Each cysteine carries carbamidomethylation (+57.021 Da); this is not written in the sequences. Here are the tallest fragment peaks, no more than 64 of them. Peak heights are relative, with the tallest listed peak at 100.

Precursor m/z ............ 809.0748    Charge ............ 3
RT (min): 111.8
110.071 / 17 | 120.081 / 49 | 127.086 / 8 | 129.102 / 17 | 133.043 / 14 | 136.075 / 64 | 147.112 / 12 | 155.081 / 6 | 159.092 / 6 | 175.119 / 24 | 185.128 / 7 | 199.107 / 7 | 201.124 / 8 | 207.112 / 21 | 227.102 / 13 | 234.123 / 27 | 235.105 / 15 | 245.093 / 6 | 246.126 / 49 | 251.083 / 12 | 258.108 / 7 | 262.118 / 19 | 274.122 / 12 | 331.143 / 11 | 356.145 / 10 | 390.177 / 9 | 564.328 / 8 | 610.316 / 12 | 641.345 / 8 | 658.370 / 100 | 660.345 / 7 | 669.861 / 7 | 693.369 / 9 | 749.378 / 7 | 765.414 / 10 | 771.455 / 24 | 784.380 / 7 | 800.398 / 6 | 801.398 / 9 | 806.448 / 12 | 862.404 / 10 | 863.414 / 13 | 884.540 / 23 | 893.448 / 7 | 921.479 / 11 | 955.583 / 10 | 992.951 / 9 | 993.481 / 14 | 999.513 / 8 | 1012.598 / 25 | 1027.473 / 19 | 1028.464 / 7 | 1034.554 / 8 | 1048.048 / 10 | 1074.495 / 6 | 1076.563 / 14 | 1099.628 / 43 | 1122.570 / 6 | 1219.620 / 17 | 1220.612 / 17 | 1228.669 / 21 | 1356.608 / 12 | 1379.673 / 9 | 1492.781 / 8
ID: CLGPPSAHLLSEELDLEFNKR (near certain, 99%)
PTMs: only the fixed ones | Calculated monoisotopic mass: 2424.2107 Da | Precursor mass error: -3.4 ppm | Intensity explained: 28% | Backbone bonds with an ion: 11 of 20 | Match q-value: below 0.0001 | From protein: Prolyl 3-hydroxylase 1 (P3h1, Q3V1T4) | Position in protein: 126-146 | Neutral mass: 2424.203 Da
Fragment ions:
mz,ion
175.119,y1
564.328,y4
693.369,y5
806.448,y6
921.479,y7
1034.554,y8
1379.673,y11
1492.781,y12
999.513,y17++
1048.048,y18++
1076.563,y19++
274.122,b2
331.143,b3
801.398,b15-H2O++
133.043,a1
246.126,a2
110.071,immonium H
120.081,immonium F

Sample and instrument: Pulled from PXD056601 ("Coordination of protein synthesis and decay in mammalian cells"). The sample was sourced from Mus musculus. Protein cleavage by trypsin. Instrument used: Orbitrap Exploris 480. Fragmentation used: HCD.